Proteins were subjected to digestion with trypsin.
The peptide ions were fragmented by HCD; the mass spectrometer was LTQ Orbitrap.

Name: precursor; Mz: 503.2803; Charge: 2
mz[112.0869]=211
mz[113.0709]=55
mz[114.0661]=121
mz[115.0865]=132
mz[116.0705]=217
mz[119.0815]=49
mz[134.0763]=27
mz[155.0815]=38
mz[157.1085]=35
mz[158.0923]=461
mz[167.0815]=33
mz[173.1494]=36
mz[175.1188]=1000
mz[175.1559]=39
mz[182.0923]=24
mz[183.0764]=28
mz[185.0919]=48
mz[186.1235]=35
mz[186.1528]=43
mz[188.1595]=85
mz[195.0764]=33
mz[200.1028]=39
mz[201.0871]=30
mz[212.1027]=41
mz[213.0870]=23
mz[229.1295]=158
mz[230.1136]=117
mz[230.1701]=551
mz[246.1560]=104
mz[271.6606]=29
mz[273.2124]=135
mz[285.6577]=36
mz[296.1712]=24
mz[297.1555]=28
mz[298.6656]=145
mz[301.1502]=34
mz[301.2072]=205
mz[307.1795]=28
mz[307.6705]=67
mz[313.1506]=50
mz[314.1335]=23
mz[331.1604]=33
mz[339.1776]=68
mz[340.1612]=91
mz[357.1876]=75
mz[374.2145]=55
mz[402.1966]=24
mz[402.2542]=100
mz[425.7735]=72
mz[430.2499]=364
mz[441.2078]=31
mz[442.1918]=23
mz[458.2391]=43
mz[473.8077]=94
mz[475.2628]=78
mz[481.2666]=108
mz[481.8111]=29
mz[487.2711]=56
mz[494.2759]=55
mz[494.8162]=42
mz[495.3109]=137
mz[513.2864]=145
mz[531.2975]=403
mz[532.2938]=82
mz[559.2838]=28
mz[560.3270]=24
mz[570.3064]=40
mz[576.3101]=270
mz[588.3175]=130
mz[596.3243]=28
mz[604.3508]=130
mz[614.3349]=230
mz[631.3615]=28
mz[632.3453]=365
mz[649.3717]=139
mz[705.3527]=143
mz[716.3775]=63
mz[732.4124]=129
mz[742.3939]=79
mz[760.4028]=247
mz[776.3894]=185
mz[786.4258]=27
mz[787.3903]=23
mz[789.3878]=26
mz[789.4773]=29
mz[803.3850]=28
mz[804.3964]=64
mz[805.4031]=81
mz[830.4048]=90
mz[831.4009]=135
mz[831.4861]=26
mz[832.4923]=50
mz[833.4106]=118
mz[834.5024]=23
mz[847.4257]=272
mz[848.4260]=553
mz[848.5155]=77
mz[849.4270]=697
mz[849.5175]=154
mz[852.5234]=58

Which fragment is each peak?
112.0869 R-NH3 immonium, 157.1085 y1-H2O, 158.0923 y1-NH3, 175.1188 y1, 200.1028 internal QA, 212.1027 internal TQ-H2O, 229.1295 y2-NH3, 230.1136 internal TQ, 230.1701 intact tag, 246.1560 y2, 273.2124 a1, 301.1502 internal TQA, 301.2072 b1, 313.1506 internal TTQ-H2O, 331.1604 internal TTQ, 357.1876 y3-NH3, 374.2145 y3, 402.1966 internal TTQA, 402.2542 a2, 430.2499 b2, 458.2391 y4-NH3, 475.2628 y4, 494.2759 precursor-H2O++, 513.2864 b3-H2O, 531.2975 b3, 559.2838 y5-NH3, 576.3101 y5, 604.3508 a4, 614.3349 b4-H2O, 632.3453 b4, 705.3527 y6, 732.4124 a5, 742.3939 b5-H2O, 760.4028 b5

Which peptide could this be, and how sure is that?
1) [TMT6plex]-AETTQAR (confidence 0.99)

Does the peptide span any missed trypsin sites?
Missed sites: 0.

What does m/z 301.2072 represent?
m/z 301.2072 is labelled b1, which refers to the first residue (A), charge 1+.

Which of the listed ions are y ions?
y1, y2, y3, y4, y5 and y6.

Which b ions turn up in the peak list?
b1, b2, b3, b4 and b5.